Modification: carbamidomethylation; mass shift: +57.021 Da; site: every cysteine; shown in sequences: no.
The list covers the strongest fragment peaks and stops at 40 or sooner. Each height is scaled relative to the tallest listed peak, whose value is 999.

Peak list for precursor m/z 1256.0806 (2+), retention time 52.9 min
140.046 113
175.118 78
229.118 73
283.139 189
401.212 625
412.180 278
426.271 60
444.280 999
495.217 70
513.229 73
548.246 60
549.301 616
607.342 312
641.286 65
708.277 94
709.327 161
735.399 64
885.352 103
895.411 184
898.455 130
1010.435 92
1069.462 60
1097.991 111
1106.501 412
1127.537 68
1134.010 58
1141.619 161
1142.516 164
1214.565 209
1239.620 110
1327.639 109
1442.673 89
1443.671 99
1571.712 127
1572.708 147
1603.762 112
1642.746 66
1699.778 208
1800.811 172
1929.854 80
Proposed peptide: IDAPGQETGAEDLSNDYQYPSLK (prob. 99%)
PTMs: none; Calculated mass: 2510.1449 Da; Error: +0.7 ppm; Explained intensity: 59%; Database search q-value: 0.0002; From protein: Uncharacterized protein ZK1073.1-like (LOC116302426, A0A6P8IKT5); Position in protein: 75-97
What each peak is:
140.046 113 n/a
175.118 78 n/a
229.118 73 b2
283.139 189 internal-PGQ
401.212 625 n/a
412.180 278 internal-PGQE
426.271 60 y4-18
444.280 999 y4
495.217 70 n/a
513.229 73 internal-PGQET
548.246 60 n/a
549.301 616 n/a
607.342 312 y5
641.286 65 n/a
708.277 94 n/a
709.327 161 n/a
735.399 64 y6
885.352 103 n/a
895.411 184 n/a
898.455 130 y7
1010.435 92 n/a
1069.462 60 b11
1097.991 111 y20-17^2
1106.501 412 y20^2
1127.537 68 y9
1134.010 58 n/a
1141.619 161 n/a
1142.516 164 n/a
1214.565 209 y10
1239.620 110 n/a
1327.639 109 y11
1442.673 89 y12
1443.671 99 y12 M+1
1571.712 127 y13
1572.708 147 y13 M+1
1603.762 112 n/a
1642.746 66 y14
1699.778 208 y15
1800.811 172 y16
1929.854 80 y17

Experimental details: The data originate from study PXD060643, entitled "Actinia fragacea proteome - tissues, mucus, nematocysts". The material is from Actinia fragacea. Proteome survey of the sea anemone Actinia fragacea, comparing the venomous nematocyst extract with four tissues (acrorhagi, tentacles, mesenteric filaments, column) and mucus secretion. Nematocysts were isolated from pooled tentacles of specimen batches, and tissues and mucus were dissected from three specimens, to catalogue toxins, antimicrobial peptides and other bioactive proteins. Recorded for this sample: extract: SDT buffer protein extract, trypsin digest. Proteolysis: trypsin. MS/MS acquired on Q Exactive HF.